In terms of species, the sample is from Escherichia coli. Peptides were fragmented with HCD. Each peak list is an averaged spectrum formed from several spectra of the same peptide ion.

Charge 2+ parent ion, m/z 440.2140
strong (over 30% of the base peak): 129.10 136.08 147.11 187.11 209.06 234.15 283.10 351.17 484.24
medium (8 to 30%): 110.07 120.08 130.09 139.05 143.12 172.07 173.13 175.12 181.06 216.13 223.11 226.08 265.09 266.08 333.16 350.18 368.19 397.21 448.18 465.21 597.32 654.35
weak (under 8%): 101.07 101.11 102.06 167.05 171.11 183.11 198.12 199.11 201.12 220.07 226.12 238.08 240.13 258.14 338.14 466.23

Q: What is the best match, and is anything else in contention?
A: {"Q[-17.0265]NGISYSK": "near certain"}

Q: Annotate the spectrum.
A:
imm(K) 101.11
y1-H2O 129.10
y1-NH3 130.09
imm(Y) 136.08
internal GI-CO 143.12
y1 147.11
internal GI 171.11
internal NG 172.07
internal IS-CO 173.13
internal IS-H2O 183.11
internal IS 201.12
b2-NH3 209.06
y2-H2O 216.13
b2 226.08
y2 234.15
internal GIS-H2O 240.13
internal GIS 258.14
b3-H2O 265.09
b3-NH3 266.08
b3 283.10
internal SYS 338.14
y3 397.21
b5-H2O 465.21
y4-H2O 466.23
y4 484.24
y5 597.32
y6 654.35